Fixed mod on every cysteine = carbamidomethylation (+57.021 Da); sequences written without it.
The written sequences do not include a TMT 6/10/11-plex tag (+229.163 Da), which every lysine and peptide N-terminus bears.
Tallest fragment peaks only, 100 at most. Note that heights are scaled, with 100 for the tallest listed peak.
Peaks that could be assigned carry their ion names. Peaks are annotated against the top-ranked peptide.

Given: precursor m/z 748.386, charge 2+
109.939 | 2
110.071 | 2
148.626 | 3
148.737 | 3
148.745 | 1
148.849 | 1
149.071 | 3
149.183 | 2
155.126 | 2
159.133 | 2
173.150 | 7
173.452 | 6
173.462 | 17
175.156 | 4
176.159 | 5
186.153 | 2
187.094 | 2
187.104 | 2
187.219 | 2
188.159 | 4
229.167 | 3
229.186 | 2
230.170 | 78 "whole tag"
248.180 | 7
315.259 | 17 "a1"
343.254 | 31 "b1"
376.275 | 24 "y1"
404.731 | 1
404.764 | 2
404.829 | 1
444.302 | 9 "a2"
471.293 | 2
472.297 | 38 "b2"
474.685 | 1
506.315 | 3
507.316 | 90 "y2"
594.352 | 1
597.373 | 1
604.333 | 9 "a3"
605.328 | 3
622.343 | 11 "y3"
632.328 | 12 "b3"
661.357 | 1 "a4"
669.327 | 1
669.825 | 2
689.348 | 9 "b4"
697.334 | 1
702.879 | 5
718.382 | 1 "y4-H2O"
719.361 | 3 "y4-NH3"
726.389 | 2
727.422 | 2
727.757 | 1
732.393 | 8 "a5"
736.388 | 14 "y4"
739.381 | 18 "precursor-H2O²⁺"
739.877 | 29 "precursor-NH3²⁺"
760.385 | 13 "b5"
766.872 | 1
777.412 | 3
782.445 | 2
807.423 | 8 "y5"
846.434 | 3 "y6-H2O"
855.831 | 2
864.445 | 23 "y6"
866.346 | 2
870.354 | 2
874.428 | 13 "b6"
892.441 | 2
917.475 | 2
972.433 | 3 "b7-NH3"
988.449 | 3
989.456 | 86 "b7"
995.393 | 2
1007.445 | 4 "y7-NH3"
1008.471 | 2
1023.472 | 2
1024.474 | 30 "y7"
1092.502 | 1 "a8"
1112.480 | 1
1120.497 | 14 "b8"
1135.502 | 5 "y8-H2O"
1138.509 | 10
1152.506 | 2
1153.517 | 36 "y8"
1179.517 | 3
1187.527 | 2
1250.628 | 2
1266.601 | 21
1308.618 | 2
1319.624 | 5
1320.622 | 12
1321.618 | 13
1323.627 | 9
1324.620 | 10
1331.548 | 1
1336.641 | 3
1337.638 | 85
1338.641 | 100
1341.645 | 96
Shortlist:
#1 LECGANDMK (99%)
Molecular formula: C56[13C]8H108N14[15N]2O20S2
Share of listed intensity explained: 56%
Bond coverage: 8 of 8
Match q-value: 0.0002
Protein match: Uromodulin (UMOD, P07911)
Protein's organism: Homo sapiens
Measured neutral mass: 1494.757 Da
Stretches of unproven order: none

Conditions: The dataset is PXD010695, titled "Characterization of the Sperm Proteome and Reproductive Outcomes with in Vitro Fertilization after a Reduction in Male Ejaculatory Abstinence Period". Organism: Homo sapiens. The sample: material: sperm from semen; clinical group: normal. Digested with trypsin. Fragment spectra were generated by HCD and measured on Orbitrap Fusion.